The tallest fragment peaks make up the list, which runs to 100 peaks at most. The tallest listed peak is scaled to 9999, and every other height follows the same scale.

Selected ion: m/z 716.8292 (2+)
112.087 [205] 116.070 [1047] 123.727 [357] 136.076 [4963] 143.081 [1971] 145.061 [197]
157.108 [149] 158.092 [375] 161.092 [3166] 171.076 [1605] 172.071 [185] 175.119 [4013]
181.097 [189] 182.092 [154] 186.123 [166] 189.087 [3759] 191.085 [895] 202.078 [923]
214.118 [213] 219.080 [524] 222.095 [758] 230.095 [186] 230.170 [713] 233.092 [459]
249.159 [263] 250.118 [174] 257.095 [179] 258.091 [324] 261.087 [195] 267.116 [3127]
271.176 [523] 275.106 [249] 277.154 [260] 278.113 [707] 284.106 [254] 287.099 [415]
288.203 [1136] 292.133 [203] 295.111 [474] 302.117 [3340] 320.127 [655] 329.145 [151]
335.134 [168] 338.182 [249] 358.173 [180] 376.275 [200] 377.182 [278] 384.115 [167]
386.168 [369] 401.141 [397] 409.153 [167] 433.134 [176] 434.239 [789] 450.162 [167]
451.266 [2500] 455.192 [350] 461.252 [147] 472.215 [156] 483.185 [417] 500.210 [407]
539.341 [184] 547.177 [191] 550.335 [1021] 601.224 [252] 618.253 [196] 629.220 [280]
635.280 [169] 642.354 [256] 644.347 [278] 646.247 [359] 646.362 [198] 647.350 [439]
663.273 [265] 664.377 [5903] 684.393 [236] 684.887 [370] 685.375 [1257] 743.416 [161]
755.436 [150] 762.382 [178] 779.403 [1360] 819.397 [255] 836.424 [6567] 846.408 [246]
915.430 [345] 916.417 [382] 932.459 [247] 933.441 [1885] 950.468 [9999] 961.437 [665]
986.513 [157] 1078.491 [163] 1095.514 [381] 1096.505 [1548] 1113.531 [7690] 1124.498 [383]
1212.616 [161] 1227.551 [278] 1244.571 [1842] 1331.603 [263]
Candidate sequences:
#1 TSMYNGDNVYLR, near certain, 99%
PTMs: none | Theoretical neutral mass: 1431.6453 Da | Precursor mass error: -1.0 ppm | Measured neutral mass: 1431.644 Da
Fragment assignments: 112.087 = imm(R-NH3), 136.076 = imm(Y), 157.108 = y1-H2O, 158.092 = y1-NH3, 161.092 = a2, 171.076 = b2-H2O, 172.071 = int(NG), 175.119 = y1, 186.123 = int(NV-CO), 189.087 = b2, 191.085 = int(SM-CO), 214.118 = int(NV), 219.080 = int(SM), 249.159 = int(YL-CO), 250.118 = int(YN-CO), 267.116 = int(MY-CO), 271.176 = y2-NH3, 277.154 = int(YL), 278.113 = int(YN), 287.099 = int(NGD), 288.203 = y2, 292.133 = a3, 295.111 = int(MY), 302.117 = b3-H2O, 320.127 = b3, 329.145 = int(DNV), 335.134 = int(YNG), 377.182 = int(NVY), 386.168 = int(GDNV), 401.141 = int(NGDN), 409.153 = int(MYN), 434.239 = y3-NH3, 450.162 = int(YNGD), 451.266 = y3, 550.335 = y4, 647.350 = y5-NH3, 664.377 = y5, 762.382 = y6-NH3, 779.403 = y6, 819.397 = y7-NH3, 836.424 = y7, 932.459 = y8-H2O, 933.441 = y8-NH3, 950.468 = y8, 1095.514 = y9-H2O, 1096.505 = y9-NH3, 1113.531 = y9, 1227.551 = y10-NH3, 1244.571 = y10, 1331.603 = y11

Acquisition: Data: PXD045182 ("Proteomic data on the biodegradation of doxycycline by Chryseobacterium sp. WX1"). Sample origin: Chryseobacterium sp. P567. Sample details: strain: WX1; material: cells; time: 24 h; medium: doxycycline degradation medium. For digestion, trypsin was used. Fragmentation was carried out by HCD, with Orbitrap Exploris 480 as the instrument.